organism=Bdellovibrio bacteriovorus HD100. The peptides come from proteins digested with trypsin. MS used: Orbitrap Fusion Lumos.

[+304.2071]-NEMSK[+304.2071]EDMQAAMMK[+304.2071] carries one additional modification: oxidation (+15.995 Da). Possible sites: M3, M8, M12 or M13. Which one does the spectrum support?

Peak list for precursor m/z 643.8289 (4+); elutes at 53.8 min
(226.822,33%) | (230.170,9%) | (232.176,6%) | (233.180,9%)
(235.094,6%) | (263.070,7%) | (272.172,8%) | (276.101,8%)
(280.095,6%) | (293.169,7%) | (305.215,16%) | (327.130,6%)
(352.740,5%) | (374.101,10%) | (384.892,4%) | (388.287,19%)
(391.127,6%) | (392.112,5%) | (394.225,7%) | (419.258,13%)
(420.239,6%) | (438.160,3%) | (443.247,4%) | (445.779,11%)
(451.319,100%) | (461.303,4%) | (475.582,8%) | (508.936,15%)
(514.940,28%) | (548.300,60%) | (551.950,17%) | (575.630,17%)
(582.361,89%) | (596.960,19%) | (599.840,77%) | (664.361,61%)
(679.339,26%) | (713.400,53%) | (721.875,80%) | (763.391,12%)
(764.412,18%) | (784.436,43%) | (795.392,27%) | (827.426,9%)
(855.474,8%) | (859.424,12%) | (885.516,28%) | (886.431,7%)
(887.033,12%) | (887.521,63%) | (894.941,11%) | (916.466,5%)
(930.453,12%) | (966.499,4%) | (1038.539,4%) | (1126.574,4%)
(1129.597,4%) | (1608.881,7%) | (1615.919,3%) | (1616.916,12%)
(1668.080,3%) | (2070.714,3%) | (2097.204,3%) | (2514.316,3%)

The signal assigned to y3 at 713.400, y4 at 784.436 and b8++ at 795.392 is compatible with M8 and not with M12. For b5++ at 599.840, b6++ at 664.361 and b7++ at 721.875, M8 gives a match and placement on M3 gives none. Placement on M8 fits y2 at 582.361, y3 at 713.400 and y4 at 784.436; placement on M13 does not. The modified site is M8, giving [+304.2071]-NEMSK[+304.2071]EDM[+15.9949]QAAMMK[+304.2071].

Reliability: very high, 99%
Explained peaks: 451.319 is y1, 582.361 is y2, 713.400 is y3, 784.436 is y4, 855.474 is y5, 419.258 is b1, 548.300 is b2, 679.339 is b3, 599.840 is b5++, 664.361 is b6++, 721.875 is b7++, 795.392 is b8++, 859.424 is b9++, 894.941 is b10++, 930.453 is b11++, 966.499 is y6-NH3, 886.431 is b10-NH3++, 263.070 is internal-DM[+15.9949], 276.101 is internal-M[+15.9949]Q, 374.101 is internal-EDM[+15.9949]-H2O, 391.127 is internal-DM[+15.9949]Q, 392.112 is internal-EDM[+15.9949], 764.412 is internal-SK[+304.2071]ED, 305.215 is cleaved tag